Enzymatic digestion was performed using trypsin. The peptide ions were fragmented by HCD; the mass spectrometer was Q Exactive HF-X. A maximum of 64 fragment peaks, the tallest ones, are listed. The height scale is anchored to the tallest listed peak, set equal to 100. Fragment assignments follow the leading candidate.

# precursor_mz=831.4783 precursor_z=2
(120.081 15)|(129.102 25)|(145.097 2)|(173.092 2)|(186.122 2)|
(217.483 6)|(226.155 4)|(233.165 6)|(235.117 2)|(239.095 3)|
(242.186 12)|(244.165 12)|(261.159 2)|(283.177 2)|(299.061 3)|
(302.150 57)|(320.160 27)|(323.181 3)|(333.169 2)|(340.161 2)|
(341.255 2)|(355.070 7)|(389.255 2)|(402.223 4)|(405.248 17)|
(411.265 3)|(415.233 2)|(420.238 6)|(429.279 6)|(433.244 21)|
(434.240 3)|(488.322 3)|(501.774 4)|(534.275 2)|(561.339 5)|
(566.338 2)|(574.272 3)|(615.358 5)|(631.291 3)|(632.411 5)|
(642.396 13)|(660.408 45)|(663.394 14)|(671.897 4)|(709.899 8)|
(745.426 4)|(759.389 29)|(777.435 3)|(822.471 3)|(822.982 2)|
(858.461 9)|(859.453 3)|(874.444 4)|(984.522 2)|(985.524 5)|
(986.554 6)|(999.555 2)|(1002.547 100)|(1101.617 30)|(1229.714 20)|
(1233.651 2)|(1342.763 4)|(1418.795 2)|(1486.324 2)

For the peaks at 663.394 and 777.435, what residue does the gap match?
The residue mass of asparagine (N) is 114.043, which matches the gap of 114.041.

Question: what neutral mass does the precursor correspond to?
Neutral mass: 1660.942 Da; formula: (m/z − 1.00728) × 2.

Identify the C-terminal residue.
Lysine, symbol K.

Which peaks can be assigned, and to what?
{"1002.547": "y9", "302.150": "b3-H2O", "660.408": "b6", "1101.617": "y10", "320.160": "b3", "129.102": "y1-H2O", "433.244": "b4", "1229.714": "y11", "405.248": "a4", "120.081": "imm F", "663.394": "y6", "642.396": "b6-H2O", "244.165": "y2", "242.186": "int(IK)", "709.899": "b13++", "420.238": "int(PHGK)", "233.165": "int(FI-CO)", "429.279": "y4", "615.358": "y11++", "561.339": "b5", "632.411": "a6", "985.524": "y9-NH3", "501.774": "y9++", "226.155": "y2-H2O", "671.897": "y12++", "574.272": "int(PQNPH)", "777.435": "y7", "488.322": "int(FIKV)", "631.291": "int(PQNPHG)", "323.181": "int(HGK)", "822.471": "precursor-H2O++", "173.092": "b2", "389.255": "int(FIK)", "1418.795": "b13", "415.233": "b4-H2O", "145.097": "a2", "261.159": "int(FI)", "235.117": "int(PH)", "999.555": "b9", "283.177": "int(GKP)", "566.338": "y5", "186.122": "int(GK)", "340.161": "int(PQN)", "341.255": "int(IKV)"}

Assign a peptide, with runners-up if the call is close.
#1 ATFIKVPQNPHGKPK | confident

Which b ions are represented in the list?
b2, b3, b4, b5, b6, b9 and b13.